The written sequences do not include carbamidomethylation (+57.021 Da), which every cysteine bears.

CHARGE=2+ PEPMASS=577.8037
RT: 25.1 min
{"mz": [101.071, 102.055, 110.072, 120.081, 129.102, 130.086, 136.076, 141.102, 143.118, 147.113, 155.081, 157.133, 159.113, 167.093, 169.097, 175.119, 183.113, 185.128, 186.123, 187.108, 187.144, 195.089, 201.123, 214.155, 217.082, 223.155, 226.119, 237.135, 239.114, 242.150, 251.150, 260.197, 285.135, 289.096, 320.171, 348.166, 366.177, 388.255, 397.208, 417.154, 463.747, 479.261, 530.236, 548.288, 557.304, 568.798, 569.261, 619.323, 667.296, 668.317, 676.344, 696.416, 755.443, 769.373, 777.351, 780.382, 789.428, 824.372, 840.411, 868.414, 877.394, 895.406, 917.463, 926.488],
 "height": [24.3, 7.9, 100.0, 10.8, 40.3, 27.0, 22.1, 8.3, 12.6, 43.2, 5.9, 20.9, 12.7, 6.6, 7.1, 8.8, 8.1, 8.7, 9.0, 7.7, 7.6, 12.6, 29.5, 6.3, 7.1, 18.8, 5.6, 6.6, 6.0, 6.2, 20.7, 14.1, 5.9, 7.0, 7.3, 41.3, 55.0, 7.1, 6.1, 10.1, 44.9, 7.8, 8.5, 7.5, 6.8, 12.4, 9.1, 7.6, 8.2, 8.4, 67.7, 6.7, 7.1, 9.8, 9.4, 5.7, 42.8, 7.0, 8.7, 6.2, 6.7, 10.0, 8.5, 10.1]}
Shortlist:
1. EVHLGACGALK: 0.99
PTMs: only the fixed ones
Intensity explained: 68%
Precursor neutral mass: 1153.593 Da
Stretches of unproven order: E1-V2
Explained peaks:
a1+ 102.06
H immonium 110.07
y1-H2O+ 129.10
y1-NH3+ 130.09
y1+ 147.11
int AL-CO 157.13
int AL 185.13
a2+ 201.12
int HL-CO 223.16
int VH 237.14
int LGA 242.15
int HL 251.15
y2+ 260.20
int GAC 289.10
b3-H2O+ 348.17
b3+ 366.18
y4+ 388.26
y9++ 463.75
b4+ 479.26
y5+ 548.29
p-H2O++ 568.80
y6+ 619.32
y7+ 676.34
y8+ 789.43
b8+ 824.37
b9-H2O+ 877.39
b9+ 895.41
y9+ 926.49

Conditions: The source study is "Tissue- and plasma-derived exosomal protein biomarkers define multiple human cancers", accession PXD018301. Organisms in this study: Homo sapiens and Mus musculus. Experimental condition: strain: 4T1 (breast cancer cell line); material: exosomes from cell culture supernatant; extract: sequential ultracentrifugation, tryptic digest. Proteolysis was carried out with trypsin. Which fragmentation method? HCD.